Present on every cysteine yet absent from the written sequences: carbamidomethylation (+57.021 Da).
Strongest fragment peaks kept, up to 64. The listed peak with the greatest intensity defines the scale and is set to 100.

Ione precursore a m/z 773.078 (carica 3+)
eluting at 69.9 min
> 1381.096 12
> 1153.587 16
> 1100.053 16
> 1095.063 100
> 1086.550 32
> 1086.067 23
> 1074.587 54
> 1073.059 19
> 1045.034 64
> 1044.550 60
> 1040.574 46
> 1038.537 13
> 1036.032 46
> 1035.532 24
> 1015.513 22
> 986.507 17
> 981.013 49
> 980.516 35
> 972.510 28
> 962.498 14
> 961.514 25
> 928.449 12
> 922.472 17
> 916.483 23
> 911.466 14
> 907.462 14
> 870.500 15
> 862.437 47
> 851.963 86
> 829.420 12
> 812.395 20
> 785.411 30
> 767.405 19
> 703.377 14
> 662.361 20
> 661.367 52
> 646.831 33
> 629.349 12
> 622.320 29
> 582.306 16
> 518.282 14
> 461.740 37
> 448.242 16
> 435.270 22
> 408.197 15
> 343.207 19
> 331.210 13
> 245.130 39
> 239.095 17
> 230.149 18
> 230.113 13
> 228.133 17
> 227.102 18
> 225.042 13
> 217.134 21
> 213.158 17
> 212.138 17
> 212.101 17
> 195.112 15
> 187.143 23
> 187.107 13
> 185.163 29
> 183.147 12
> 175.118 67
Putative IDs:
* KTQQEPIRFDIVSNPEFLR 99%
Calculated monoisotopic mass: 2316.2226 Da
Intensity explained: 56%
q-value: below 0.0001
Source protein: UDP-glucose 6-dehydrogenase (udg, A0A0K2GIT0)
Residues: 136-154
Peaks accounted for: 1095.063 y18++, 851.963 y14++, 175.118 y1, 1044.550 y17++, 1074.587 y9, 661.367 y5, 981.013 y16++ iso1, 862.437 y7, 1036.032 y17-NH3++, 980.516 y16++, 1086.550 y18-NH3++, 185.163 int IV-CO, 622.320 b10++, 961.514 y8, 1035.532 y17-H2O++, 916.483 y15++, 1086.067 y18-H2O++, 1015.513 b17++, 435.270 y3, 767.405 prec-NH3+++, 230.149 b2, 227.102 int EP, 212.138 b2-H2O, 212.101 int NP, 213.158 int IV, 187.107 int VS, 230.113 int TQ

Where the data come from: The sample analysed here came from Nitrospira moscoviensis. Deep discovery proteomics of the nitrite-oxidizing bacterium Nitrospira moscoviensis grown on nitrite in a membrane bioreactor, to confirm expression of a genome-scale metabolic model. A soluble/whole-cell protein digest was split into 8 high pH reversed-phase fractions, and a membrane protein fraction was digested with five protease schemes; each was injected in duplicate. The sample: run type: fraction series; strain: M-1; genome: NZ_CP011801.1; material: cells; medium: NOB mineral salts medium with nitrite; setting: membrane bioreactor, steady state; extract: soluble protein fraction, high pH reversed-phase fractionated; fraction: high pH fraction 6. Proteins were proteolysed with trypsin. Instrument used: Q Exactive.